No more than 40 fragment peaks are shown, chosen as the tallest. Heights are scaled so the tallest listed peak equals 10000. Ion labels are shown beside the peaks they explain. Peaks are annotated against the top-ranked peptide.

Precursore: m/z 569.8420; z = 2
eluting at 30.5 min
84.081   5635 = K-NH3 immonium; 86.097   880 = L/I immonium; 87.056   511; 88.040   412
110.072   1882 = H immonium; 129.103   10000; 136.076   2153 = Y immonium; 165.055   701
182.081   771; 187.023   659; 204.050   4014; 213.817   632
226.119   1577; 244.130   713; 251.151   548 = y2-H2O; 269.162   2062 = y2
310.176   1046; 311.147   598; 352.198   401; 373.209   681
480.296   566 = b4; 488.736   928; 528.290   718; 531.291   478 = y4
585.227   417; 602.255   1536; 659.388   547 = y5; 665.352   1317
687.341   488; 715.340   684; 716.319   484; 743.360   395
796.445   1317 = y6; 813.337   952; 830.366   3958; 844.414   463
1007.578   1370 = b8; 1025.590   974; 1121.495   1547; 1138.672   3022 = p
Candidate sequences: {"KTIHKYVHL": "high"}
PTMs: none; Elemental formula: C54H87N15O12; Calculated mass: 1137.6659 Da; Mass error: +3.1 ppm; Share of listed intensity explained: 35%; Bond coverage: 5 of 8; From protein: U5 small nuclear ribonucleoprotein 200 kDa helicase (SNRNP200, O75643); Position in protein: 1172-1180; Organism: Homo sapiens; Order not fixed by the main ion series: K1-I3, Y6-V7

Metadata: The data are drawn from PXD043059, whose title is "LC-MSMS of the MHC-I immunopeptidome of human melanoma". Sample origin: Homo sapiens. Sample details: extract: MHC class I immunoprecipitated peptides. Peptides analyzed as is, no protease digest. MS instrument: orbitrap.